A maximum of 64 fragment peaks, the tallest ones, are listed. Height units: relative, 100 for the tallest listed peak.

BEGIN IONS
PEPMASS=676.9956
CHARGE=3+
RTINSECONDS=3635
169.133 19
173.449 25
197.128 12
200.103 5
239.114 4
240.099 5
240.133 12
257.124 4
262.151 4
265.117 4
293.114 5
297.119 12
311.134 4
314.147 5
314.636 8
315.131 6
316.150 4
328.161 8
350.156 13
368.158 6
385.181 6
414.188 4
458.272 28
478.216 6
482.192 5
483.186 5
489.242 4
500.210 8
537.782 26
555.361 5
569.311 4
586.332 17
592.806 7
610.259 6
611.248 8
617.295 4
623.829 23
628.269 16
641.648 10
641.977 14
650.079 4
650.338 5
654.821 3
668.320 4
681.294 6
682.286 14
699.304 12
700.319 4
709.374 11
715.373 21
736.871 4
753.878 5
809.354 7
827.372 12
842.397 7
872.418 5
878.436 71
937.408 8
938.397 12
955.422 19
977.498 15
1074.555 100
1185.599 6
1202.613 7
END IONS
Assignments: 169.13 [int. PV-CO], 197.13 [int. PV], 200.10 [int. QA], 257.12 [int. QQ], 262.15 [y(2)], 265.12 [int. YE-CO], 293.11 [int. YE], 297.12 [b(3)-NH3], 314.15 [b(3)], 315.13 [int. QAD], 328.16 [int. QAQ], 368.16 [b(4)-NH3], 385.18 [b(4)], 458.27 [y(4)], 483.19 [b(5)-NH3], 500.21 [b(5)], 537.78 [y(9) 2+], 586.33 [y(5)], 592.81 [y(10)-H2O 2+], 610.26 [b(6)-H2O], 611.25 [b(6)-NH3], 617.30 [int. PVYEQ], 628.27 [b(6)], 681.29 [b(7)-H2O], 682.29 [b(7)-NH3], 699.30 [b(7)], 715.37 [y(6)], 809.35 [b(8)-H2O], 827.37 [b(8)], 878.44 [y(7)], 937.41 [b(9)-H2O], 938.40 [b(9)-NH3], 955.42 [b(9)], 977.50 [y(8)], 1074.56 [y(9)], 1185.60 [y(10)-NH3], 1202.61 [y(10)]
Proposed sequence: QGQADQAQQPVYEQPVSR, 0.95
Modifications: none
Monoisotopic mass: 2027.9661 Da
Precursor error: -0.5 ppm
Intensity explained: 73%
Backbone bonds with an ion: 13 of 17
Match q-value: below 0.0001
Precursor neutral mass: 2027.965 Da
Order not fixed by the main ion series: Q1-Q3, P15-V16, S17-R18

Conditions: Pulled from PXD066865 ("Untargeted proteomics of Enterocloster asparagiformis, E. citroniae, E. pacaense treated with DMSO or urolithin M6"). Conditions of this sample: material: cell lysate; treatment: vehicle (DMSO); time: 4 h. Proteolysis: trypsin. Acquisition was done on Orbitrap Fusion.